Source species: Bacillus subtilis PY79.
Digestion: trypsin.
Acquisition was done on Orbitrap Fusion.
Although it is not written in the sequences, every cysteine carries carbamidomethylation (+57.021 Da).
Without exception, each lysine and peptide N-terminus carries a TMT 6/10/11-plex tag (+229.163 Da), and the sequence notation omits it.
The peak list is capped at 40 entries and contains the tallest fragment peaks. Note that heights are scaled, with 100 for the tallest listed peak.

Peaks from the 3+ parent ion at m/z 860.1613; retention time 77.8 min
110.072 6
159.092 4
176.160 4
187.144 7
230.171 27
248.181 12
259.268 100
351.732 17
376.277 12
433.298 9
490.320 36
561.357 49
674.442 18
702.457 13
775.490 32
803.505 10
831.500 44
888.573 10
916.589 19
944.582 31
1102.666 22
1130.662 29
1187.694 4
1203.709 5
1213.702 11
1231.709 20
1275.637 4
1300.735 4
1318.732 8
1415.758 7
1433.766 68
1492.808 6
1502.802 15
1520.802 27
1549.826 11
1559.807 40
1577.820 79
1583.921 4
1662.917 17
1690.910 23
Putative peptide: KDEIWTSDSGLITIAGGK, secure
Modifications: only the fixed ones | Chemical formula: C107[13C]12H195N24[15N]3O35 | Share of listed intensity explained: 84% | Backbone bonds with an ion: 16 of 17 | Source protein: Aerobic glycerol-3-phosphate dehydrogenase (glpD, P18158) | Location: 359-376 | Species: Bacillus subtilis | Order not shown by the fragments: K1-D2
Fragment assignments: 376.277 = y1+ | 433.298 = y2+ | 490.320 = y3+ | 561.357 = y4+ | 674.442 = y5+ | 775.490 = y6+ | 888.573 = y7+ | 702.457 = b2+ | 351.732 = b2++ | 831.500 = b3+ | 944.582 = b4+ | 1130.662 = b5+ | 1231.709 = b6+ | 1318.732 = b7+ | 1433.766 = b8+ | 1520.802 = b9+ | 1577.820 = b10+ | 1690.910 = b11+ | 1213.702 = b6-H2O+ | 1300.735 = b7-H2O+ | 1415.758 = b8-H2O+ | 1502.802 = b9-H2O+ | 1559.807 = b10-H2O+ | 803.505 = a3+ | 916.589 = a4+ | 1102.666 = a5+ | 1203.709 = a6+ | 1492.808 = a9+ | 1549.826 = a10+ | 1662.917 = a11+ | 159.092 = W immonium | 230.171 = cleaved tag